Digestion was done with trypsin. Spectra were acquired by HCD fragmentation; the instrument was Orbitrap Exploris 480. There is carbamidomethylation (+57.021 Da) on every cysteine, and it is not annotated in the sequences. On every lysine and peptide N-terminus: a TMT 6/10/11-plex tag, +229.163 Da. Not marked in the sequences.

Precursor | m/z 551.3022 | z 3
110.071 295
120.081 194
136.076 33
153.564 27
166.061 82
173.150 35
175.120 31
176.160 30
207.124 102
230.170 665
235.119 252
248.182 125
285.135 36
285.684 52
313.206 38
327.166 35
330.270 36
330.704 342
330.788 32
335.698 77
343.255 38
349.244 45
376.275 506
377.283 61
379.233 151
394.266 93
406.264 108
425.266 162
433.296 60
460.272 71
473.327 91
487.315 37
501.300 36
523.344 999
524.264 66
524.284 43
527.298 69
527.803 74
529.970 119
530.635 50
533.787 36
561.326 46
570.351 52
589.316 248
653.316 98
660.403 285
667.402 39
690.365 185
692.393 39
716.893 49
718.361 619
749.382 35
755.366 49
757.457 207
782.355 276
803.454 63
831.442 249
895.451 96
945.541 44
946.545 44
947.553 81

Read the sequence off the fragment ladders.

For precursor m/z 551.3022 and charge 3+: neutral mass 1650.885 Da.

Reading from the C-terminal end, the y series starts at water plus a proton (19.018):
y1 376.275: +357.257 = K(+229.16)
y2 523.344: +147.069 = F
y3 660.403: +137.059 = H
y4 757.457: +97.054 = P
Remaining mass between the last y ion and MH+: 894.44 = an unassigned stretch

For the b series, read from the N-terminus and start from a proton (1.007):
b? 653.316: +652.309 = an unassigned stretch
b? 782.355: +129.039 = E
b? 895.451: +113.096 = L/I

These singly charged ions give only part of the sequence: (652.309 Da)ELPHFK. Mass does not tell L from I, so L stands for either.

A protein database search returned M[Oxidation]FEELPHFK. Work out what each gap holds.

652.309: [TMT6plex]-M[Oxidation]FE, 652.309 by calculation
Calculated mass 1650.885 Da; observed 1650.885 Da.

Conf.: secure, 99%
Ion assignments: immonium H 110.071, immonium F 120.081, int. PH-CO 207.124, intact tag 230.170, int. PH 235.119, int. HF 285.135, y3++ 330.704, y1+ 376.275, y4++ 379.233, y2+ 523.344, precursor-CH4SO+++ 529.970, b3-CH4SO+ 589.316, b3+ 653.316, y3+ 660.403, b4-CH4SO+ 718.361, y4+ 757.457, b4+ 782.355, b5-CH4SO+ 831.442, b5+ 895.451